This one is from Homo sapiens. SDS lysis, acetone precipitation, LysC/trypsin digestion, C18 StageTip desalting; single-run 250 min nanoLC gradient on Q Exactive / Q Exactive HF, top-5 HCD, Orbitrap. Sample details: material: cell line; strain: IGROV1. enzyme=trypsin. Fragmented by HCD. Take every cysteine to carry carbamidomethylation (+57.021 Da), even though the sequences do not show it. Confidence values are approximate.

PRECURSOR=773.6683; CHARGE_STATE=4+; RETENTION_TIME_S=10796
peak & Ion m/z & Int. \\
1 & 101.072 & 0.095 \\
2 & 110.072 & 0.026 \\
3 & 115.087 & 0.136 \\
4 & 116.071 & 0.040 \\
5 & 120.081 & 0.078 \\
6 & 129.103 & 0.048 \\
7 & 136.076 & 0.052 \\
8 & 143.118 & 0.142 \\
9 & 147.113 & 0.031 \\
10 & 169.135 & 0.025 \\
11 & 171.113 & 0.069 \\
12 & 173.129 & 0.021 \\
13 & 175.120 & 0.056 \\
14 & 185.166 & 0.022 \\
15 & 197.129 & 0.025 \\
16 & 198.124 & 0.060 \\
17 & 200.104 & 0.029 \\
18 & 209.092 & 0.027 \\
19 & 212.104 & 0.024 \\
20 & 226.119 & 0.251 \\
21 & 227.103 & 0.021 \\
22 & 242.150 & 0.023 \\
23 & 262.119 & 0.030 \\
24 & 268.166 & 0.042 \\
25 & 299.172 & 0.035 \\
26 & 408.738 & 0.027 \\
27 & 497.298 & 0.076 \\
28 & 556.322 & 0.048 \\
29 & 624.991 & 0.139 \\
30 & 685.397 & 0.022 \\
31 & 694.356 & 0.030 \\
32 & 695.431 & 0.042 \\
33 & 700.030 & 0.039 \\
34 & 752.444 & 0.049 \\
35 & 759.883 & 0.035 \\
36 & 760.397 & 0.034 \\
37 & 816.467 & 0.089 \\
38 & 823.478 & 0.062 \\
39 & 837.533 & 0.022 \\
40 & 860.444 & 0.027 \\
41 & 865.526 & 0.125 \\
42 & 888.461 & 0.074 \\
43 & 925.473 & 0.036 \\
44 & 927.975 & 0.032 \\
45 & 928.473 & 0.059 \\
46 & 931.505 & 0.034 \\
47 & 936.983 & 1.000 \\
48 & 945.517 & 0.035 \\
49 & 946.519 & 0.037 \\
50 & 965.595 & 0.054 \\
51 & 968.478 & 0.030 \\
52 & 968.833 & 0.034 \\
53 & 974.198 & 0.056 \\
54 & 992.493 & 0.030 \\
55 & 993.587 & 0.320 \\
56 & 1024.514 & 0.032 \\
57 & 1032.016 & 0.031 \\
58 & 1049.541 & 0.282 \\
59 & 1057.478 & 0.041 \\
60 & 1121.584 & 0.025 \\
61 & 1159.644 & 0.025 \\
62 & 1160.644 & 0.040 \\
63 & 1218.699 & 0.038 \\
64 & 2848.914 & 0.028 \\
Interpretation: AVQTRPVLQPQPGSLNSSIWDGSEVLRR as its M+1 isotope
ID confidence: high, 90%
PTMs: none
Monoisotopic mass: 3089.6370 Da
Share of listed intensity explained: 74%
Bonds covered: 12 of 27
Protein: Protein PAT1 homolog 1 (PATL1, Q86TB9)
Precursor neutral mass: 3090.644 Da (M+1 peak)
Peak annotations:
- 175.12: y1
- 816.47: y7
- 408.74: y7^2
- 931.51: y8
- 759.88: y13^2
- 888.46: y16^2
- 936.98: y17^2
- 624.99: y17^3
- 1049.54: y19^2
- 700.03: y19^3
- 974.20: y26^3
- 171.11: b2
- 299.17: b3
- 556.32: b5
- 752.44: b7
- 865.53: b8
- 993.59: b9
- 497.30: b9^2
- 1218.70: b11
- 694.36: y12-NH3^2
- 927.98: y17-H2O^2
- 928.47: y17-NH3^2
- 992.49: y18-NH3^2
- 143.12: a2
- 837.53: a8
- 965.60: a9
- 169.14: int. PV-CO
- 197.13: int. PV
- 198.12: int. QP-CO
- 226.12: int. QP
- 242.15: int. LQ
- 101.07: immonium Q